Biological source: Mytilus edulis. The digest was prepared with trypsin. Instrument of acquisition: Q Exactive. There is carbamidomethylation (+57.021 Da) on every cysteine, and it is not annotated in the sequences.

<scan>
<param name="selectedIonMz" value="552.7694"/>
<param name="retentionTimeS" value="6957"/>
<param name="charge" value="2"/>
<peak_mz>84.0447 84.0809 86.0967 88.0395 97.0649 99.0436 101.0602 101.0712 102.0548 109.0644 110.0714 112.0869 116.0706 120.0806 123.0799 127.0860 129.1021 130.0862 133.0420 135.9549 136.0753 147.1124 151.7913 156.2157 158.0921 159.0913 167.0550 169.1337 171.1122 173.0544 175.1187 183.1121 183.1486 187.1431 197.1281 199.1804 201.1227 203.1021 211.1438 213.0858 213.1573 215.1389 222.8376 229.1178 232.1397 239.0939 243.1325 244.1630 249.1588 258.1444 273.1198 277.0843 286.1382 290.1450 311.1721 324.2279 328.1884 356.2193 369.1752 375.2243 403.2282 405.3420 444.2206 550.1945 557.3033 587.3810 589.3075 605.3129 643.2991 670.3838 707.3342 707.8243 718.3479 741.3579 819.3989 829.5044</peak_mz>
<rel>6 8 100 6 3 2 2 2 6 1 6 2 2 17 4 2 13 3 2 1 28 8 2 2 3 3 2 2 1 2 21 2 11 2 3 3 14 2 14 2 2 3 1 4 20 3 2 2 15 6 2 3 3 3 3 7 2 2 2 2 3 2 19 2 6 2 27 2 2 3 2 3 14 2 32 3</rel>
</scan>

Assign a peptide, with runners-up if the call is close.
DGLTEWLDR (confident, 99%)

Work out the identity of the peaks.
175.12  y1
290.15  y2
403.23  y3
589.31  y4
718.35  y5
819.40  y6
173.05  b2
286.14  b3
158.09  y1-17
273.12  y2-17
369.18  b4-18
88.04  a1
258.14  a3
171.11  GL internal
187.14  LT-28 internal
197.13  LT-18 internal
201.12  LD-28 internal
215.14  LT internal
229.12  LD internal
84.04  immonium E-18
86.10  immonium L/I
102.05  immonium E
112.09  immonium R-17
159.09  immonium W

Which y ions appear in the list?
y1, y2, y3, y4, y5 and y6.

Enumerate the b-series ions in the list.
b2 and b3.